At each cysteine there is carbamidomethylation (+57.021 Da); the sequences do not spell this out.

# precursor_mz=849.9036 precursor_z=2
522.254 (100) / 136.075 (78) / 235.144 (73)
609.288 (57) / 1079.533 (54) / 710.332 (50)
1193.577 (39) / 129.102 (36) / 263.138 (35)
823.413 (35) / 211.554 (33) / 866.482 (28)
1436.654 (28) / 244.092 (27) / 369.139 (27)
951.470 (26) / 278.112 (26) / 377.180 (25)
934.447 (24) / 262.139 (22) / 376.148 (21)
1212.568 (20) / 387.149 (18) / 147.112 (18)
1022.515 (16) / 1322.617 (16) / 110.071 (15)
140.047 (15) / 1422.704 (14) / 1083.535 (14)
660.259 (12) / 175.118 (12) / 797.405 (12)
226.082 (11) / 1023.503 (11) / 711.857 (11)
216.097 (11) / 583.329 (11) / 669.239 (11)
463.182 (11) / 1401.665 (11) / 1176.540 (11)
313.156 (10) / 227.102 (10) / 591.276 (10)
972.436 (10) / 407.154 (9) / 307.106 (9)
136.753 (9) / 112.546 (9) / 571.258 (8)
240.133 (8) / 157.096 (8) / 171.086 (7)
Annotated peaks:
129.102: y1-H2O
136.075: imm Y
147.112: y1
216.097: int(NE-CO)
226.082: int(NE-H2O)
235.144: a2
244.092: int(NE)
262.139: y2
263.138: b2
278.112: int(YN)
376.148: int(PYD)
377.180: b3
407.154: int(YNE)
463.182: int(SPYD)
522.254: y4
591.276: y5-H2O
609.288: y5
660.259: b6-NH3
710.332: y6
823.413: y7
934.447: y8-NH3
951.470: y8
972.436: b9-NH3
1022.515: y9
1079.533: y10
1176.540: y11-NH3
1193.577: y11
1322.617: y12
1436.654: y13
Candidate: VYNENGAQLTSPYDK, 0.99
Molecular formula: C74H111N19O27
Mass error: +1.7 ppm
Backbone bonds with an ion: 12 of 14
Observed mass: 1697.793 Da

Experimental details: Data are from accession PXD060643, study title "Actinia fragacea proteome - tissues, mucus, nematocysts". The sample under study is from Actinia fragacea. Proteome survey of the sea anemone Actinia fragacea, comparing the venomous nematocyst extract with four tissues (acrorhagi, tentacles, mesenteric filaments, column) and mucus secretion. Nematocysts were isolated from pooled tentacles of specimen batches, and tissues and mucus were dissected from three specimens, to catalogue toxins, antimicrobial peptides and other bioactive proteins. The peptides come from proteins digested with trypsin. For these measurements the instrument was Q Exactive HF.